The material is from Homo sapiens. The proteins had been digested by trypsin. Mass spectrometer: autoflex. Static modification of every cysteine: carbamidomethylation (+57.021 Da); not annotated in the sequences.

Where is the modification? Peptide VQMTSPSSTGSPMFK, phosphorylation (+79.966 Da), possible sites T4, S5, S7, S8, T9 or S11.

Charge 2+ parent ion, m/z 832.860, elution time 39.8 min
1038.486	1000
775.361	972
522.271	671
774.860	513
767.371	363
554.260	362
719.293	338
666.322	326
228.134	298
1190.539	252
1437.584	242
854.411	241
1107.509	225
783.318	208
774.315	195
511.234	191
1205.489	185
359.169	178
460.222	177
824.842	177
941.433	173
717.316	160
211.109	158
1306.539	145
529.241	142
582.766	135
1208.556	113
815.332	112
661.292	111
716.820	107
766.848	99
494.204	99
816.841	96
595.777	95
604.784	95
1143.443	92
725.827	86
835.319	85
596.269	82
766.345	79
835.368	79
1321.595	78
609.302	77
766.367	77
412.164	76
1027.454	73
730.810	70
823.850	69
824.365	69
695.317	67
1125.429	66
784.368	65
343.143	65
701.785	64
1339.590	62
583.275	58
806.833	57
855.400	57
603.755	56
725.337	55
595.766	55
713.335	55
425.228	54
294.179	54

VQMTS(ph)PSSTGSPMFK, with S5 as the site. Evidence: b4 at 460.222 and y11 at 1205.489. Fits S5. Does not fit T4. The assignment to S5 agrees with y9 at 941.433 and y10 at 1038.486, while the assignment to S7 does not. Evidence: y8 at 854.411, y9 at 941.433 and y10 at 1038.486. Fits S5. Does not fit S8.

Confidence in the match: near certain, 99%
Fragment ions: b2-NH3 (211.109), b2 (228.134), y2 (294.179), b3 (359.169), y3 (425.228), b4 (460.222), y10-NH3^2 (511.234), y4 (522.271), b5-H3PO4 (529.241), y11-H3PO4^2 (554.260), y12-H3PO4^2 (604.784), y5 (609.302), y6 (666.322), b7-H3PO4 (713.335), y13^2 (719.293), y7 (767.371), y14-H2O^2 (774.315), y14^2 (783.318), p-H2O^2 (823.850), y8 (854.411), y9 (941.433), y10 (1038.486), y11-H3PO4 (1107.509), b11-H2O (1125.429), b11 (1143.443), y11 (1205.489), y12-H3PO4 (1208.556), y12 (1306.539), y13-H3PO4 (1339.590), y13 (1437.584)